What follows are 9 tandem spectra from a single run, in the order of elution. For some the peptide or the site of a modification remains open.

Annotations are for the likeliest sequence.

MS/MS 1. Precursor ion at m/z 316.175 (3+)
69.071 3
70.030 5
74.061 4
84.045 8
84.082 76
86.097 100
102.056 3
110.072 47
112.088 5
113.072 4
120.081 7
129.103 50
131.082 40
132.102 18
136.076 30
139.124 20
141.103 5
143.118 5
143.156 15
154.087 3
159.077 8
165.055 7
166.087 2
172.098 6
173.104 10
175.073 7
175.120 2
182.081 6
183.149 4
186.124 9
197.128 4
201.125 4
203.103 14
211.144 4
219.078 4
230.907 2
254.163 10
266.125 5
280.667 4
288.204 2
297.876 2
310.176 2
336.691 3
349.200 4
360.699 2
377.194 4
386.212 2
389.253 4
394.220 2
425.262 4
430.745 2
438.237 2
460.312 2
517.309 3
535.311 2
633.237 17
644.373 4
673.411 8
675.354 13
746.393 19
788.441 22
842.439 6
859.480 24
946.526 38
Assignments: {"74.061": "imm. T", "84.045": "imm. Q-NH3", "86.097": "imm. L/I", "112.088": "imm. R-NH3", "131.082": "a2+", "132.102": "y1+", "159.077": "b2+", "186.124": "y3-H2O++", "288.204": "y2+", "310.176": "prec-H2O+++", "386.212": "y6-NH3++", "389.253": "y3+", "517.309": "y4+", "673.411": "y5+", "788.441": "y6+", "859.480": "y7+"}
Best match: SADRQTRL [98%]
Mods: none
Molecular formula: C37H67N15O14

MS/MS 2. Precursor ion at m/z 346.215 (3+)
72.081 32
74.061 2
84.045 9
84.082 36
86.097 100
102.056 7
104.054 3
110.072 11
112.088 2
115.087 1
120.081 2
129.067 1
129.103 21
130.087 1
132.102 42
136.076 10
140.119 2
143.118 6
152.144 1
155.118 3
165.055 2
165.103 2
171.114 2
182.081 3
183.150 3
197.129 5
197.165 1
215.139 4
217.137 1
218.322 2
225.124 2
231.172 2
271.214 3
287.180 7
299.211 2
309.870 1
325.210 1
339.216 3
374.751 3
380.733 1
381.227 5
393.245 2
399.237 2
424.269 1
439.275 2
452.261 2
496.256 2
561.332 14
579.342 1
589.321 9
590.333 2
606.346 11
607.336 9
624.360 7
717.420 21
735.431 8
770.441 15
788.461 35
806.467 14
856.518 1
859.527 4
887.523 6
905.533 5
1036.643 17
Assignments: {"72.081": "imm. V", "84.045": "imm. E-H2O", "84.082": "imm. K-NH3", "86.097": "imm. L/I", "102.056": "a1+", "110.072": "imm. H", "112.088": "imm. R-NH3", "132.102": "y1+", "143.118": "internal-AV-CO", "171.114": "internal-AV", "215.139": "a2+", "225.124": "b2-H2O+", "231.172": "y2+", "299.211": "internal-KAV", "381.227": "b3-H2O+", "399.237": "b3+", "452.261": "b4-H2O+", "579.342": "a5+", "589.321": "b5-H2O+", "607.336": "b5+", "717.420": "b6-H2O+", "735.431": "b6+", "788.461": "b7-H2O+", "806.467": "b7+", "887.523": "b8-H2O+", "905.533": "b8+"}
Best match: ELRAHKAVL [95%]
Mods: none
Molecular formula: C46H81N15O12

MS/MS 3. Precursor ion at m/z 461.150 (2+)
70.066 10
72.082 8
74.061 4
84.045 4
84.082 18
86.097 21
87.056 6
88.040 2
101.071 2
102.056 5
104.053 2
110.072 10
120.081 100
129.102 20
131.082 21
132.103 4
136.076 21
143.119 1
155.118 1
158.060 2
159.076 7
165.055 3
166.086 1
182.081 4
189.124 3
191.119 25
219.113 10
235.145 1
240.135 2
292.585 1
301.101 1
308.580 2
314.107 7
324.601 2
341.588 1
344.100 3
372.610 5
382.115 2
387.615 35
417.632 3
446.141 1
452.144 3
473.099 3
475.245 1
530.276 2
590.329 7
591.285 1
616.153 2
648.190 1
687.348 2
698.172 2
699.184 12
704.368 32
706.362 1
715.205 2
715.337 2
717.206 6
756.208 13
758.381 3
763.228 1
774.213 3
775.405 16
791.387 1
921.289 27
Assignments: no assignments
Best match: no confident match

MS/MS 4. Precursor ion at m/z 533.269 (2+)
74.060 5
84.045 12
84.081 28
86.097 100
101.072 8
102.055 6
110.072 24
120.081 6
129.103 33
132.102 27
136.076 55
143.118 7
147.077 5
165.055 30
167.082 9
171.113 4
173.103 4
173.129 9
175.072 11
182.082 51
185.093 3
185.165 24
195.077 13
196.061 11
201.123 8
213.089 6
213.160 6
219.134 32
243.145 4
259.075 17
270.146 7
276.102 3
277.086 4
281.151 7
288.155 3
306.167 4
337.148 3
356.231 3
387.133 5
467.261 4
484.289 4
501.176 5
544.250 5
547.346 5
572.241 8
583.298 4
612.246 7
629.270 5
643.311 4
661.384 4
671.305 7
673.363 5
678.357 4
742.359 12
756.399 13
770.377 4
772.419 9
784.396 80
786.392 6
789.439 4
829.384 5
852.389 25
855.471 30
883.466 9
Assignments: {"84.045": "imm. E-H2O", "84.081": "imm. K-NH3", "86.097": "imm. L/I", "101.072": "imm. Q", "102.055": "a1+", "132.102": "y1+", "201.123": "y2-H2O+", "213.089": "b2-CH4SO+", "219.134": "y2+", "259.075": "b2-H2O+", "277.086": "b2+", "288.155": "y3-H2O+", "306.167": "y3+", "356.231": "internal-NKI", "387.133": "b3-H2O+", "484.289": "internal-QNKI", "501.176": "b4-H2O+", "547.346": "y5+", "629.270": "b5-H2O+", "661.384": "y6+", "742.359": "b6-H2O+", "772.419": "y7-NH3+", "829.384": "b7-H2O+"}
Best match: EM[+15.9949]QNKISSL [99%]
Mods: oxidation on M2
Molecular formula: C43H76N12O17S

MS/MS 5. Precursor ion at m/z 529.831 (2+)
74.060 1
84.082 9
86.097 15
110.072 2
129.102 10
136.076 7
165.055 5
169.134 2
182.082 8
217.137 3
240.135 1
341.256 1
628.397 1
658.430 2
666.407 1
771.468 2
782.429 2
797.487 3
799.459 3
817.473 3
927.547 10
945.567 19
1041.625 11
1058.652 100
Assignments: {"84.082": "imm. K-NH3", "86.097": "imm. L/I", "217.137": "a2+", "658.430": "y5+", "771.468": "a6+", "782.429": "b6-NH3+", "797.487": "y6-NH3+", "799.459": "b6+", "927.547": "b7+", "945.567": "y7+", "1058.652": "prec+"}
Best match: IMRLREKL [85%]
Mods: none
Molecular formula: C46H87N15O11S

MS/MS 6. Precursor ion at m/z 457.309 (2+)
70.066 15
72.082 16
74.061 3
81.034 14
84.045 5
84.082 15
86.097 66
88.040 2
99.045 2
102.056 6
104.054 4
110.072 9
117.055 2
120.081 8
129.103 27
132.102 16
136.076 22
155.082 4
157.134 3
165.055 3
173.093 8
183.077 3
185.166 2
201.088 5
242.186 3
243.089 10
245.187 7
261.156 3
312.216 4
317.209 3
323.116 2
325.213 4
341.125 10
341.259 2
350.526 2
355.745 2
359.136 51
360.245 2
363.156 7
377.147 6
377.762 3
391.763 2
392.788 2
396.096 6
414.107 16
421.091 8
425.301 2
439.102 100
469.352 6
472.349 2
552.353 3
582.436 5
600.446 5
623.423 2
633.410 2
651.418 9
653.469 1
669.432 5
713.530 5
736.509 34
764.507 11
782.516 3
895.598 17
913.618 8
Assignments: {"72.082": "imm. V", "84.045": "imm. E-H2O", "84.082": "imm. K-NH3", "86.097": "imm. L/I", "102.056": "a1+", "132.102": "y1+", "173.093": "a2+", "183.077": "b2-H2O+", "201.088": "b2+", "245.187": "y2+", "341.259": "internal-KVI", "391.763": "b7++", "392.788": "y7++", "469.352": "internal-LKKV", "472.349": "y4+", "552.353": "b5-H2O+", "600.446": "y5+", "651.418": "b6-H2O+", "669.432": "b6+", "713.530": "y6+", "764.507": "b7-H2O+", "782.516": "b7+"}
Best match: EALKKVII [98%]
Mods: none
Molecular formula: C43H80N10O11

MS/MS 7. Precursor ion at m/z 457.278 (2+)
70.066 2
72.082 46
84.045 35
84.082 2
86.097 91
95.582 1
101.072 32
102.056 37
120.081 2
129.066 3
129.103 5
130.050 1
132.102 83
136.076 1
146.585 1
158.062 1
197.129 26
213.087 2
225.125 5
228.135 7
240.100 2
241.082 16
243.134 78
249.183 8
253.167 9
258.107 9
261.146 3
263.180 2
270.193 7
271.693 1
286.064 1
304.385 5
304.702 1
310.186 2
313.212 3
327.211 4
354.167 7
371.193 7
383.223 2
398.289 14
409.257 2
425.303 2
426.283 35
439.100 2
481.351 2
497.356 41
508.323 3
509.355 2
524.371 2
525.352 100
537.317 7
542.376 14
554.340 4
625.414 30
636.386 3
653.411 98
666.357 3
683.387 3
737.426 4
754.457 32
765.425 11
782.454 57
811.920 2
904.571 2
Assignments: {"72.082": "imm. V", "84.045": "imm. E-H2O", "86.097": "imm. L/I", "101.072": "imm. Q", "102.056": "imm. E", "132.102": "y1+", "228.135": "internal-VQ", "240.100": "internal-QE-H2O", "243.134": "y2-H2O+", "253.167": "b2-NH3+", "258.107": "internal-QE", "261.146": "y2+", "263.180": "b5++", "270.193": "b2+", "310.186": "b3-NH3+", "327.211": "b3+", "371.193": "y3-H2O+", "398.289": "a4+", "409.257": "b4-NH3+", "426.283": "b4+", "497.356": "a5+", "508.323": "b5-NH3+", "525.352": "b5+", "625.414": "a6+", "636.386": "b6-NH3+", "653.411": "b6+", "754.457": "a7+", "765.425": "b7-NH3+", "782.454": "b7+"}
Best match: LRGVVQEL [95%]
Mods: none
Molecular formula: C40H72N12O12

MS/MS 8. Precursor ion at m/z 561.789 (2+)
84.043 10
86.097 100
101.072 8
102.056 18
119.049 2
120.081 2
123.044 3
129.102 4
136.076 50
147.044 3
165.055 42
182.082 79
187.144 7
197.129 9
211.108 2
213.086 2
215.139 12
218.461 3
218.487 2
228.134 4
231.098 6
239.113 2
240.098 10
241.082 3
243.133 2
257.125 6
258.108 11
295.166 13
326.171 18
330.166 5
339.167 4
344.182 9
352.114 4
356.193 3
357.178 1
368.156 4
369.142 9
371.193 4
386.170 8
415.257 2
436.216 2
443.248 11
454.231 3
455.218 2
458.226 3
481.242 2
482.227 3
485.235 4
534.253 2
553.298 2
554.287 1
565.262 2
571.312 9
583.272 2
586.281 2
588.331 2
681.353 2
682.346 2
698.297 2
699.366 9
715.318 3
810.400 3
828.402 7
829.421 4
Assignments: no assignments
Best match: not identified

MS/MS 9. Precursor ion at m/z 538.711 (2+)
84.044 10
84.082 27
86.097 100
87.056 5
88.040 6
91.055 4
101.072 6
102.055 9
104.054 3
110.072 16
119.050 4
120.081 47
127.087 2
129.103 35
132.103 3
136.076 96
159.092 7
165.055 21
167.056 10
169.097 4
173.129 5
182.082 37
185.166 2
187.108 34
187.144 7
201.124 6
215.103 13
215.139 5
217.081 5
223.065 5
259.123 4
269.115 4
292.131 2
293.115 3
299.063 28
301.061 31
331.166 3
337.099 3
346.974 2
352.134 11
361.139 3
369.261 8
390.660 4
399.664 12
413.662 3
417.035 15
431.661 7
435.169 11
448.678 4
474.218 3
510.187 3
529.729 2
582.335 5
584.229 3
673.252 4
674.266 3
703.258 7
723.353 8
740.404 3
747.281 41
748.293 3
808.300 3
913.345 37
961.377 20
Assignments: no assignments
Best match: no peptide assigned

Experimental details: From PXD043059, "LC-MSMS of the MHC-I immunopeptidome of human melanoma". Sample: Homo sapiens. Sample conditions: extract: MHC class I immunoprecipitated peptides. No digest: the peptides were measured without adding a protease. Data were collected on orbitrap.